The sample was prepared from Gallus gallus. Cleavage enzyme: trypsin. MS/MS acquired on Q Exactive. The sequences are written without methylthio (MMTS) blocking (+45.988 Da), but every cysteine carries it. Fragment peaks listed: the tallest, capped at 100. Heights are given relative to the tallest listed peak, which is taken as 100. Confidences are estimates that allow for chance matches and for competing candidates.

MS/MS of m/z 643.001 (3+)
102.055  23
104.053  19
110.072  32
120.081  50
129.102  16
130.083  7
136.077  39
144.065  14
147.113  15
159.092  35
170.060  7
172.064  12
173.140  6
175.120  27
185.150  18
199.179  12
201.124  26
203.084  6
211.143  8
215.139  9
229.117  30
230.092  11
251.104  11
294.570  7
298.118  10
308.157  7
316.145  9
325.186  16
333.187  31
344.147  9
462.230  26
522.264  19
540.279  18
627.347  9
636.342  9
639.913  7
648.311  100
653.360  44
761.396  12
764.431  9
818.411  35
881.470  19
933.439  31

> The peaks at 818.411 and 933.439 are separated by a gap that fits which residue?
The interval measures 115.028 and matches aspartate (D), residue mass 115.027.

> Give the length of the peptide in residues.
Its length is 17 residues.

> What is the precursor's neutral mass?
Result 1925.981 Da; calc: (m/z − 1.00728) × 3.

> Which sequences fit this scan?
{"NPLSQIIDLDGIWEGTR": 0.99}

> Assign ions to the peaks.
| m/z | ion |
|---|---|
| 175.120 | y1 |
| 333.187 | y3 |
| 462.230 | y4 |
| 648.311 | y5 |
| 761.396 | y6 |
| 818.411 | y7 |
| 933.439 | y8 |
| 325.186 | b3 |
| 540.279 | b5 |
| 653.360 | b6 |
| 881.470 | b8 |
| 316.145 | y5-NH3^2 |
| 308.157 | b3-NH3 |
| 522.264 | b5-H2O |
| 201.124 | int. LS |
| 211.143 | int. PL |
| 229.117 | int. ID |
| 344.147 | int. DLD |
| 102.055 | immonium E |
| 159.092 | immonium W |

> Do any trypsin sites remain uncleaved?
Missed cleavages: none.